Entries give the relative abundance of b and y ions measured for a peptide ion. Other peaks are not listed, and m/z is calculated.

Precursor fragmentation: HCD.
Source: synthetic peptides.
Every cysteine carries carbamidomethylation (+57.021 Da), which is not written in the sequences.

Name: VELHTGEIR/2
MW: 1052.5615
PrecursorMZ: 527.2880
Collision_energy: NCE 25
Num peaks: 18
175.119 6 y(1)
229.118 42 b(2)
288.203 41 y(2)
342.202 7 b(3)
356.690 54 y(6)(2+)
413.233 100 y(7)(2+)
417.246 1 y(3)
474.267 25 y(4)
477.754 30 y(8)(2+)
479.261 20 b(4)
575.315 58 y(5)
580.309 11 b(5)
637.330 1 b(6)
712.374 42 y(6)
766.373 24 b(7)
825.458 29 y(7)
879.457 4 b(8)
954.500 4 y(8)

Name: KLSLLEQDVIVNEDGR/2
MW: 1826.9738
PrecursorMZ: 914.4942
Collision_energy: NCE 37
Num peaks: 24
175.119 10 y(1)
232.140 100 y(2)
242.186 15 b(2)
329.218 10 b(3)
347.167 16 y(3)
442.302 11 b(4)
476.210 6 y(4)
555.386 7 b(5)
590.253 22 y(5)
684.429 4 b(6)
689.321 28 y(6)
802.405 30 y(7)
812.488 2 b(7)
901.474 53 y(8)
927.515 8 b(8)
1016.501 33 y(9)
1026.583 4 b(9)
1139.667 2 b(10)
1144.559 34 y(10)
1273.602 52 y(11)
1386.686 37 y(12)
1499.770 11 y(13)
1586.802 23 y(14)
1699.886 7 y(15)

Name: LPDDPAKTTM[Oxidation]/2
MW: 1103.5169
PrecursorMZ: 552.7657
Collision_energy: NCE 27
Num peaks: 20
166.053 9 y(1)
211.144 6 b(2)
267.101 3 y(2)
326.171 3 b(3)
332.670 3 y(6)(2+)
368.149 3 y(3)
390.184 1 y(7)(2+)
441.198 15 b(4)
470.243 1 b(9)(2+)
496.224 100 y(9)(2+)
538.251 1 b(5)
567.281 2 y(5)
609.288 1 b(6)
664.333 33 y(6)
737.383 2 b(7)
779.360 10 y(7)
838.430 1 b(8)
894.387 19 y(8)
939.478 4 b(9)
991.440 8 y(9)

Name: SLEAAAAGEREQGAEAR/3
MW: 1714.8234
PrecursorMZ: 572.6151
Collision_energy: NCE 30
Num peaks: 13
175.119 6 y(1)
201.123 29 b(2)
246.156 9 y(2)
330.166 12 b(3)
401.203 6 b(4)
458.733 4 y(8)(2+)
551.765 30 y(10)(2+)
587.284 30 y(11)(2+)
622.803 45 y(12)(2+)
658.321 48 y(13)(2+)
693.840 71 y(14)(2+)
758.361 100 y(15)(2+)
771.363 4 b(16)(2+)

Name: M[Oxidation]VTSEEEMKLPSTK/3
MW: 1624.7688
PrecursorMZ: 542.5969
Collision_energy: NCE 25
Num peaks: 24
147.113 5 y(1)
216.626 1 y(4)(2+)
247.111 15 b(2)
248.160 1 y(2)
335.193 1 y(3)
337.216 1 y(6)(2+)
348.159 3 b(3)
402.736 7 y(7)(2+)
432.245 9 y(4)
467.257 2 y(8)(2+)
531.779 8 y(9)(2+)
541.231 1 b(9)(2+)
545.329 6 y(5)
596.300 6 y(10)(2+)
639.816 19 y(11)(2+)
673.424 4 y(6)
690.340 100 y(12)(2+)
693.276 1 b(6)
739.874 12 y(13)(2+)
804.465 3 y(7)
822.319 1 b(7)
933.507 1 y(8)
1062.550 1 y(9)
1191.593 1 y(10)

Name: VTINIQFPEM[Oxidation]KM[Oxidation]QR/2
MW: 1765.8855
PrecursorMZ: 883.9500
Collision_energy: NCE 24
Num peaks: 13
175.119 60 y(1)
428.250 39 b(4)
541.334 24 b(5)
669.393 13 b(6)
670.328 10 y(10)(2+)
725.343 8 y(5)
727.350 41 y(11)(2+)
783.892 40 y(12)(2+)
816.461 9 b(7)
834.416 11 y(13)(2+)
951.439 100 y(7)
1098.507 75 y(8)
1226.566 53 y(9)

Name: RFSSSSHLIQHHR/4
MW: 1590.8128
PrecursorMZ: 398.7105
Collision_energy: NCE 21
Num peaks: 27
156.593 25 y(2)(2+)
175.119 56 y(1)
225.122 22 y(3)(2+)
304.177 11 b(2)
312.178 64 y(2)
314.179 58 y(7)(3+)
343.190 15 y(8)(3+)
345.693 33 y(5)(2+)
372.200 18 y(9)(3+)
391.209 36 b(3)
395.186 74 b(7)(2+)
402.235 100 y(6)(2+)
427.555 18 b(11)(3+)
449.237 40 y(3)
451.728 43 b(8)(2+)
470.765 76 y(7)(2+)
473.241 29 b(12)(3+)
478.241 22 b(4)
479.244 12 y(12)(3+)
508.270 35 b(9)(2+)
514.281 33 y(8)(2+)
565.273 28 b(5)
572.299 47 b(10)(2+)
577.295 23 y(4)
640.828 34 b(11)(2+)
652.305 47 b(6)
690.379 14 y(5)

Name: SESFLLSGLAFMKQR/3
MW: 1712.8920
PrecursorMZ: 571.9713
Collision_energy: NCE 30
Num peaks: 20
175.119 13 y(1)
217.082 77 b(2)
303.178 13 y(2)
304.114 18 b(3)
355.194 5 y(5)(2+)
390.713 7 y(6)(2+)
431.272 6 y(3)
475.766 24 y(8)(2+)
519.282 57 y(9)(2+)
562.313 15 y(4)
575.824 88 y(10)(2+)
632.366 75 y(11)(2+)
705.900 26 y(12)(2+)
709.381 31 y(5)
749.416 100 y(13)(2+)
780.419 46 y(6)
893.503 14 y(7)
950.524 34 y(8)
1037.556 68 y(9)
1150.640 25 y(10)

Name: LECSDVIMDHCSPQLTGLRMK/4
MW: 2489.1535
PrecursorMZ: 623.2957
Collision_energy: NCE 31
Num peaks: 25
147.113 52 y(1)
243.134 100 b(2)
353.207 19 y(6)(2+)
403.165 16 b(3)
434.254 10 y(3)
522.305 25 y(9)(2+)
558.602 12 y(14)(3+)
596.297 18 y(15)(3+)
604.360 54 y(5)
645.836 17 y(11)(2+)
667.662 13 y(17)(3+)
696.673 22 y(18)(3+)
704.292 11 b(6)
705.408 83 y(6)
714.366 40 y(12)(2+)
750.016 69 y(19)(3+)
771.879 20 y(13)(2+)
818.492 31 y(7)
837.400 60 y(14)(2+)
893.942 58 y(15)(2+)
943.476 22 y(16)(2+)
1000.989 29 y(17)(2+)
1043.603 12 y(9)
1044.505 30 y(18)(2+)
1130.635 7 y(10)

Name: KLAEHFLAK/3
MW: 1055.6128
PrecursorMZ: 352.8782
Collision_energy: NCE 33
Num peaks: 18
147.113 100 y(1)
218.150 61 y(2)
242.186 3 b(2)
290.166 7 b(5)(2+)
308.184 18 y(5)(2+)
313.223 3 b(3)
331.234 33 y(3)
363.700 11 b(6)(2+)
372.706 9 y(6)(2+)
408.224 15 y(7)(2+)
442.266 8 b(4)
464.766 4 y(8)(2+)
478.302 38 y(4)
579.325 38 b(5)
615.361 25 y(5)
726.393 9 b(6)
744.404 11 y(6)
815.441 17 y(7)